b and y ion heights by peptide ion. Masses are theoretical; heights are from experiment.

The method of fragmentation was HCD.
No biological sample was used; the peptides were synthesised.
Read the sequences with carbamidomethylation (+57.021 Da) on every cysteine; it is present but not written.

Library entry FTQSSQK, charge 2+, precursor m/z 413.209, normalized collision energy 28
678.3417 / 1000 y6
577.2940 / 1000 y5
449.2354 / 550 y4
377.1819 / 20 b3
362.2034 / 190 y3
339.6745 / 110 y6 2+
289.1506 / 30 y5 2+
275.1714 / 80 y2
249.1234 / 410 b2
147.1128 / 200 y1

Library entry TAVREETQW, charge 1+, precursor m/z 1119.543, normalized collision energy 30
915.4531 / 720 b8
848.3897 / 210 y6
787.3945 / 390 b7
686.3468 / 1000 b6
557.3042 / 320 b5
428.2616 / 610 b4
333.1557 / 120 y2
272.1605 / 280 b3
173.0921 / 220 b2

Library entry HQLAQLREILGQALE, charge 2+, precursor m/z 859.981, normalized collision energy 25
1453.8373 / 227 y13
1340.7533 / 91 y12
1269.7162 / 45 y11
1202.7004 / 182 b10
1089.6163 / 136 b9
1028.5735 / 45 y9
791.4516 / 45 y14 2+
786.4545 / 1000 b14 2+
729.9124 / 909 b13 2+
694.3939 / 545 b12 2+
630.3457 / 91 y6
601.8538 / 45 b10 2+
517.2617 / 91 y5
450.2459 / 45 b4
379.2088 / 45 b3
266.1248 / 273 b2

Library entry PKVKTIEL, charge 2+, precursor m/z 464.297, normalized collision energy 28
830.5346 / 510 y7
796.4927 / 440 b7
702.4396 / 1000 y6
667.4501 / 380 b6
603.3712 / 210 y5
554.3661 / 50 b5
453.3184 / 110 b4
415.7709 / 250 y7 2+
398.7500 / 970 b7 2+
334.2287 / 100 b6 2+
325.2234 / 200 b3
261.1445 / 150 y2
226.1550 / 480 b2
132.1019 / 840 y1

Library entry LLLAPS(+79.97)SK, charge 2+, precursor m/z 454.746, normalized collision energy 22
795.4012 / 110 y7
682.3171 / 1000 y6
569.2331 / 250 y5
498.1960 / 200 y4
411.2966 / 40 b4
398.2042 / 30 y7 2+
341.6622 / 30 y6 2+
340.2595 / 120 b3
234.1448 / 20 y2
227.1754 / 660 b2
147.1128 / 20 y1